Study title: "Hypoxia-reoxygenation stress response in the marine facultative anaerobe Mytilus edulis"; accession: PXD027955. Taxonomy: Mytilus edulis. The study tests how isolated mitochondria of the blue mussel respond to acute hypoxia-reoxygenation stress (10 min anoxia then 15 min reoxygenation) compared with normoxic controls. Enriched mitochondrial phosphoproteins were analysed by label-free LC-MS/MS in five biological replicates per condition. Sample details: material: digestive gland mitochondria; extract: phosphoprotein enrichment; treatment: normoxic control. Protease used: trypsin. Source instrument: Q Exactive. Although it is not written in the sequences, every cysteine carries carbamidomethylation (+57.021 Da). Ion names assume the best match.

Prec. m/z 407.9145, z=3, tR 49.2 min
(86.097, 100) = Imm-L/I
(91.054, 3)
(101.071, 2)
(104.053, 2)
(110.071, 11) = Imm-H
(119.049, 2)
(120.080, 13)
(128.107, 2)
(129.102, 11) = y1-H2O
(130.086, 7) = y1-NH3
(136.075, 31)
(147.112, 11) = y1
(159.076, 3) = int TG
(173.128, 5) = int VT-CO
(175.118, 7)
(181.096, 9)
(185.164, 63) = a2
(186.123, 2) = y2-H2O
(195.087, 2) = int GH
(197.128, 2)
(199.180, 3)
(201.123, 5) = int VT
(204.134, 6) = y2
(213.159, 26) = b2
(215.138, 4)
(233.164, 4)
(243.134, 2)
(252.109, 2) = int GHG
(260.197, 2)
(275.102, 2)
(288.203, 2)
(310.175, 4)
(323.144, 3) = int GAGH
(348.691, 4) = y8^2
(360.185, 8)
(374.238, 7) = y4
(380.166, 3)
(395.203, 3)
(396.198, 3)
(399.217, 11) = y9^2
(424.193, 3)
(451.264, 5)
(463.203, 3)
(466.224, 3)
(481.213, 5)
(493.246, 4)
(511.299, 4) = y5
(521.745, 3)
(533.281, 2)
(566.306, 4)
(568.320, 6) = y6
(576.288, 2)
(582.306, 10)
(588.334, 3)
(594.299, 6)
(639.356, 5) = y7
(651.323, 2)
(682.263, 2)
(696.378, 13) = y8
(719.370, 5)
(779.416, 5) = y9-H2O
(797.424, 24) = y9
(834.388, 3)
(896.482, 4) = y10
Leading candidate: IVLVTGAGHGIGK
P(correct): 99%
Elemental formula: C55H96N16O15
Monoisotopic mass: 1220.7241 Da
Explained intensity: 66%
Bond coverage: 10 of 12
Residues the ladder does not order: I1-V2, G10-I11